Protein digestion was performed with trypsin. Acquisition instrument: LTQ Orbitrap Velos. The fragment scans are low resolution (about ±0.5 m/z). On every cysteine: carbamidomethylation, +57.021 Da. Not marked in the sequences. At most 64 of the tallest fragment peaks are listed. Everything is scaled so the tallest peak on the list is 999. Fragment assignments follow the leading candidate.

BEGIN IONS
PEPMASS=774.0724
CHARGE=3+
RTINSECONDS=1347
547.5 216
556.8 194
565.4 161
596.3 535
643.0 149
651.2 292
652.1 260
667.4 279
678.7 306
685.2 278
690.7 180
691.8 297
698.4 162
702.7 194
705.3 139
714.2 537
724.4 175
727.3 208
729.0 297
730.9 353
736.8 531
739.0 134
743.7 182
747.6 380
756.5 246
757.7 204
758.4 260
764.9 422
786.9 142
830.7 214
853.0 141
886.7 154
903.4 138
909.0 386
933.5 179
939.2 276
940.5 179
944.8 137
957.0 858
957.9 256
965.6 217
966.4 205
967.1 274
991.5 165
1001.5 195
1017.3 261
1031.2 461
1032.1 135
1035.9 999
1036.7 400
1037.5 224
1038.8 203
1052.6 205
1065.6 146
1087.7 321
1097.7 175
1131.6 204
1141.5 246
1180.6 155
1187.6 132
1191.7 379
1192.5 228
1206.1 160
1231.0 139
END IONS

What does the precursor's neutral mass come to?
That works out to 2319.195 Da: (m/z − 1.00728) × 3.

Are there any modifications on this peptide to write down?
No modifications to list.

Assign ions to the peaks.
965.6 y_9 | 1191.7 y_11 | 596.3 y_11++ | 724.4 y_13++ | 967.1 y_18++ | 1035.9 y_19++ | 758.4 b_7 | 1001.5 b_9 | 565.4 b_10++ | 678.7 b_12++ | 714.2 b_13++ | 1031.2 b_19++ | 1087.7 b_20++ | 1192.5 y_11 isotope

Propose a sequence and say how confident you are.
IHHGAIEDKQPEAYLTAADLK
Match confidence: very high

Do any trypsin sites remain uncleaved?
1 skipped, after K9.

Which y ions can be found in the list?
y9, y11, y13, y18 and y19.

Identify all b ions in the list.
b7, b9, b10, b12, b13, b19 and b20.

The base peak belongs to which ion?
The peak at m/z 1035.9 is the ion y_19++, which here means the last 19 residues (HGAIEDKQPEAYLTAADLK), charge 2+.